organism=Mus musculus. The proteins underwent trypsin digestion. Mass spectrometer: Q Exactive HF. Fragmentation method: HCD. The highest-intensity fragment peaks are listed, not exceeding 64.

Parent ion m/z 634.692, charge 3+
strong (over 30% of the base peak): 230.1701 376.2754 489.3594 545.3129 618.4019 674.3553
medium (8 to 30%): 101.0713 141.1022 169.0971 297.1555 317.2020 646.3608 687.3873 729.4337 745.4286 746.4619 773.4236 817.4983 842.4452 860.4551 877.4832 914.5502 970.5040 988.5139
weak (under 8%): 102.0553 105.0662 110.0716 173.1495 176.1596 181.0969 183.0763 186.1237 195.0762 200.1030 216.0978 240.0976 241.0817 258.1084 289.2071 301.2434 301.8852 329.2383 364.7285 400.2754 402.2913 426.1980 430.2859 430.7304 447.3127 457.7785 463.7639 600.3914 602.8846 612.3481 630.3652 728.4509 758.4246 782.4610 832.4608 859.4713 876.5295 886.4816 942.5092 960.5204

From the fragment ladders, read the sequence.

The precursor is at m/z 634.692, its charge is 3+, and its neutral mass is 1901.054 Da.

y series, C-terminal end first, starting from the mass of water plus a proton (19.018):
y1 376.2754: +357.2576 = K(+229.16)
y2 489.3594: +113.0840 = L/I
y3 618.4019: +129.0425 = E
y4 746.4619: +128.0600 = Q
y5 817.4983: +71.0364 = A
y6 914.5502: +97.0519 = P
Last y ion to whole peptide (MH+): 987.51 = residues not identified by this step

The b-ion series, read from the N-terminus, with a start of 1.007 (one proton):
b1 317.2020: +316.1947 = S with the terminal +229.16
b2 430.2859: +113.0839 = L/I
b3 545.3129: +115.0270 = D
b4 674.3553: +129.0424 = E
b5 773.4236: +99.0683 = V
b6 860.4551: +87.0315 = S
b7 988.5139: +128.0588 = Q

The matched sequence, [TMT6plex]-SLDEVSQPAQELK[TMT6plex], has a theoretical mass of 1901.051 Da. Note that the steps do not separate L from I.

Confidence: 0.99
Ions assigned:
b_4	674.3553
b_3	545.3129
y_1	376.2754
y_2	489.3594
y_3	618.4019
cleaved tag	230.1701
b_5	773.4236
y_6	914.5502
y_4	746.4619
b_6-18	842.4452
imm. Q	101.0713
a_4	646.3608
internal-PA-28	141.1022
internal-PA	169.0971
y_4-17	729.4337
internal-QPA	297.1555
b_6	860.4551
y_5	817.4983
b_7	988.5139
a_5	745.4286
b_1	317.2020
b_7-18	970.5040
b_2	430.2859
internal-SQ	216.0978
y_4-18^2+	364.7285
a_7	960.5204
internal-PAQE	426.1980
y_3-18	600.3914
imm. E	102.0553
internal-AQ	200.1030
internal-QE	258.1084
a_2	402.2913
y_4-18	728.4509
a_6	832.4608
y_6^2+	457.7785
internal-QE-18	240.0976
a_1	289.2071